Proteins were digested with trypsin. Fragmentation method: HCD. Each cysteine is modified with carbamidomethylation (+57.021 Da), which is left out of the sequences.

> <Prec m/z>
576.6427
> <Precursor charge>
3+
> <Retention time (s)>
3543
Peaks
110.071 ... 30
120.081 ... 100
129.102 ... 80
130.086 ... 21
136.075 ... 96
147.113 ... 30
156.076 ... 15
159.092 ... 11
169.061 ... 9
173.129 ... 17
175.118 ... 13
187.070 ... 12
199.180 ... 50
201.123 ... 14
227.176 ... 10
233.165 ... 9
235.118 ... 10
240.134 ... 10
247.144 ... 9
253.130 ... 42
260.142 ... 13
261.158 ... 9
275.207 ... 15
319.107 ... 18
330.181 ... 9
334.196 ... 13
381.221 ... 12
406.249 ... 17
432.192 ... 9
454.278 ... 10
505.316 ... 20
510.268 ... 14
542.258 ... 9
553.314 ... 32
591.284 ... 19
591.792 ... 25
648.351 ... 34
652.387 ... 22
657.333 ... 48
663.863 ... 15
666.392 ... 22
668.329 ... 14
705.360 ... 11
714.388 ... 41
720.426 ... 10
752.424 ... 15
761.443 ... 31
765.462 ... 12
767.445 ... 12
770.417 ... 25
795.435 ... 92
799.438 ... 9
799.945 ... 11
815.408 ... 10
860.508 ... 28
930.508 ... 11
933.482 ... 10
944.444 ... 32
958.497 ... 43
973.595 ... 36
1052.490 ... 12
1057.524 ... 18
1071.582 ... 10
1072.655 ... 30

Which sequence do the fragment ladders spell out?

The precursor sits at m/z 576.6427 with charge 3+, so the neutral mass is 1726.906 Da.

y ladder from the C-terminus, baseline water + proton = 19.018:
y1 156.076: +137.058 = H
y2 253.130: +97.054 = P
y3 381.221: +128.091 = K
y4 510.268: +129.047 = E
y5 657.333: +147.065 = F
y6 770.417: +113.084 = L/I
y7 933.482: +163.065 = Y
Last y ion to MH+: 794.43 = a gap, not read here

We read the b series from the N-terminus, starting from a proton (1.007):
b ion 553.314: +552.307 = a gap, not read here
b ion 666.392: +113.078 = L/I
b ion 795.435: +129.043 = E
b ion 958.497: +163.062 = Y
b ion 1071.582: +113.085 = L/I

Partial sequence: <gap 552.307>LEYLFEKPH. Mass does not tell L from I, so L stands for either.

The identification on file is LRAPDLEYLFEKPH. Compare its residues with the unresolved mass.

- LRAPD: calculated 552.302, observed 552.307
Total: 1726.904 Da calculated, 1726.906 Da from the precursor.

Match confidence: 99%
Marked peaks: {"156.076": "y1", "253.130": "y2", "381.221": "y3", "510.268": "y4", "657.333": "y5", "770.417": "y6", "933.482": "y7", "553.314": "b5", "666.392": "b6", "795.435": "b7", "958.497": "b8", "1071.582": "b9", "235.118": "y2-H2O", "767.445": "a7", "930.508": "a8", "233.165": "internal LF-CO", "261.158": "internal LF", "110.071": "H immonium", "120.081": "F immonium", "136.075": "Y immonium"}
Apparently also in the isolation window: LLGNM[+15.9949]IVIVLGHHLGK [z=3] - y1 147.113, b2 227.176, y4 454.278, y7 761.443, y8 860.508, y9 973.595, y10 1072.655